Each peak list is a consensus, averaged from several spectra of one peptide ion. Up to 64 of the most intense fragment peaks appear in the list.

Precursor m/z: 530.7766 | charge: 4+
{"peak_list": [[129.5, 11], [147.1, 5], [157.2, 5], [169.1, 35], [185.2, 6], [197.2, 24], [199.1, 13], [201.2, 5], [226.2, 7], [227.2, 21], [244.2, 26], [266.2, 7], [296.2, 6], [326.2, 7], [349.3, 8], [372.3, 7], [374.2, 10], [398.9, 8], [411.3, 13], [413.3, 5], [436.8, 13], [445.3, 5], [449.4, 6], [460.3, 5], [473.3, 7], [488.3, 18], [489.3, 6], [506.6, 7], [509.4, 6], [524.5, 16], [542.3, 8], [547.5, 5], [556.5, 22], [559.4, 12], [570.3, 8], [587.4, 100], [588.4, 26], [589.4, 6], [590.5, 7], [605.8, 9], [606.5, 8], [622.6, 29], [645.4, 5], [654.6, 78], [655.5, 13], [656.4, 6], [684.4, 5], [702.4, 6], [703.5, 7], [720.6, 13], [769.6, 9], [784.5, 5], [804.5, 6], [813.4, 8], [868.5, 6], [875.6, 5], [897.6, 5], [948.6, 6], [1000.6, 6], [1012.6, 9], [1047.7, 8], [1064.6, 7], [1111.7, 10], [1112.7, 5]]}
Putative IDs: {"VPEFNPEPVVDIQM(+15.99)HKPK": "99%"}
Formula: C96H150N24O28S
Intensity explained: 61%
Residues whose order the peaks leave open: V1-P2, Q13-M14
Labelled peaks: {"y1 +K": 147.1, "y2 +P": 244.2, "y3 +K": 372.3, "y4 +H": 509.4, "y6 +QM(+15.99)": 784.5, "y7 +I": 897.6, "y7++": 449.4, "y8 +D": 1012.6, "y9 +V": 1111.7, "y9++": 556.5, "y10++ +V": 605.8, "y11++ +P": 654.6, "y11+++": 436.8, "b2 +VP": 197.2, "b3 +E": 326.2, "b4 +F": 473.3, "b5 +N": 587.4, "b6 +P": 684.4, "b7 +E": 813.4, "y2-H2O": 226.2, "y2-NH3": 227.2, "y11-H2O++": 645.4, "b5-NH3": 570.3, "a2": 169.1, "a4": 445.3, "a5": 559.4, "b5 M+1": 588.4, "y9 M+1": 1112.7}

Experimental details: Origin (species): Zea mays. MS2 fragmentation method: HCD. Expect fragment mass errors of up to 0.5 m/z.